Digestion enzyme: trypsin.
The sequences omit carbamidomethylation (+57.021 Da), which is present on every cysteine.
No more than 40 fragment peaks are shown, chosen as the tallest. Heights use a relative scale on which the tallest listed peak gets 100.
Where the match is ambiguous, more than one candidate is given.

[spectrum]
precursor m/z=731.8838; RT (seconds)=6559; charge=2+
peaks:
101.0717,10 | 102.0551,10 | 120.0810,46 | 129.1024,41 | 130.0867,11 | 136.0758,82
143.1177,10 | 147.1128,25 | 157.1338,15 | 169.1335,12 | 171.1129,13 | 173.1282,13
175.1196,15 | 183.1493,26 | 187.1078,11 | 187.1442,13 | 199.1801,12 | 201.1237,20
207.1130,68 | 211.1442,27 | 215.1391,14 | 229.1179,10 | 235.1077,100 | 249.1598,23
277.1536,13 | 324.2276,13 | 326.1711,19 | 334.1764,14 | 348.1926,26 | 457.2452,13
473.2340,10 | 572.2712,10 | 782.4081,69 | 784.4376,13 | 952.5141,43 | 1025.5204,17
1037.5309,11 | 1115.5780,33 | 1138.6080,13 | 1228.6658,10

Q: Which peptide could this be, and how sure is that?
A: AYLYGLPLDFYK
Reliability: 99%

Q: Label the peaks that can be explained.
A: 120.0810 is immonium F, 129.1024 is y1-H2O, 130.0867 is y1-NH3, 136.0758 is immonium Y, 143.1177 is internal GL-CO, 147.1128 is y1, 171.1129 is internal GL, 183.1493 is internal LP-CO, 201.1237 is internal LD-CO, 207.1130 is a2, 211.1442 is internal LP, 229.1179 is internal LD, 235.1077 is b2, 249.1598 is internal YL-CO, 277.1536 is internal YL, 324.2276 is internal LPL, 326.1711 is internal PLD, 334.1764 is internal LYG, 348.1926 is b3, 457.2452 is y3, 572.2712 is y4, 782.4081 is y6, 952.5141 is y8, 1115.5780 is y9, 1228.6658 is y10

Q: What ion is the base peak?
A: The identity of the m/z 235.1077 peak is b2: the first 2 residues (AY), charge 1+.